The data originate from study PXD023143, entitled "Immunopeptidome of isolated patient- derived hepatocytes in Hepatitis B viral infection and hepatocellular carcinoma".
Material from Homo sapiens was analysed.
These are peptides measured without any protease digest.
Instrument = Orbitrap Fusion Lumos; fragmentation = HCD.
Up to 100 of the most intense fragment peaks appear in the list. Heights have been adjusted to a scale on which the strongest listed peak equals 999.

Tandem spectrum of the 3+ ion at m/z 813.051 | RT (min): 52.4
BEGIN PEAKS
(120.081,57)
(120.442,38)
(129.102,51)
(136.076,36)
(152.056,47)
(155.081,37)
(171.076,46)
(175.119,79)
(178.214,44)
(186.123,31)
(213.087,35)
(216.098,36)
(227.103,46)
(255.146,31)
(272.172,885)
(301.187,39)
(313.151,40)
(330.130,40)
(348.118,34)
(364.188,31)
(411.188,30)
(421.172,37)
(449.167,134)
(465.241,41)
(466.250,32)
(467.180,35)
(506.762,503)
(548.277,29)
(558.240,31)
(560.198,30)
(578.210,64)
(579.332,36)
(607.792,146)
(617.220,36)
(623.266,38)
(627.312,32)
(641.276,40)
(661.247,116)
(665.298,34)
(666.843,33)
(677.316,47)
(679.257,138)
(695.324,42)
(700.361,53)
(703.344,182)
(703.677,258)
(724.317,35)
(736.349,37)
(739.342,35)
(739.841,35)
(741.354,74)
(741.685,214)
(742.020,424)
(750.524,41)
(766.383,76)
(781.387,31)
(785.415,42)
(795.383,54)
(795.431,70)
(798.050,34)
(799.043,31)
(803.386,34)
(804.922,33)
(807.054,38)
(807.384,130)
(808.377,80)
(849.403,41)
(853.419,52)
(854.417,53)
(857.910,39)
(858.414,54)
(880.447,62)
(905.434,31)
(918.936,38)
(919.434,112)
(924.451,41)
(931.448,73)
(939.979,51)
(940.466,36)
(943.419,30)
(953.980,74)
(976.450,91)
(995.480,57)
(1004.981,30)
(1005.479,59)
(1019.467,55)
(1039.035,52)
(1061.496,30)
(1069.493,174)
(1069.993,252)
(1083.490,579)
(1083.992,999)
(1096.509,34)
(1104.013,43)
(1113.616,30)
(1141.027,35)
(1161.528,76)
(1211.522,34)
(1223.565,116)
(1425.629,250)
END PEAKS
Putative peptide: VDDTQFVRFDSDAASPREEPR
Chance of being right: 90%
Next best: none
Formula: C103H157N31O38
Calculated mass: 2436.1306 Da
Bond coverage: 6 of 20
Protein match: HLA class I histocompatibility antigen, B alpha chain (HLA-B, P01889)
Position in protein: 52-72
Organism: Homo sapiens
Residues whose order the peaks leave open: V1-D2, T4-D10, S11-D12, A13-E19
Peak labels:
- y1, 175.119
- y2, 272.172
- y9 2+, 506.762
- y11 2+, 607.792
- y18 3+, 703.344
- y19 3+, 741.685
- b3, 330.130
- b10, 1223.565
- b12, 1425.629
- b19 2+, 1083.490
- y2-NH3, 255.146
- y6-NH3, 766.383
- y7-NH3, 853.419
- y8-NH3, 924.451
- y14-NH3 2+, 808.377
- y15-NH3 2+, 857.910
- y16-NH3 2+, 931.448
- precursor-H2O 3+, 807.054
- immonium F, 120.081
- y18 3+ 13C, 703.677
- y19 3+ 13C, 742.020
- y7-NH3 13C, 854.417
- y15-NH3 2+ 13C, 858.414
- b19 2+ 13C, 1083.992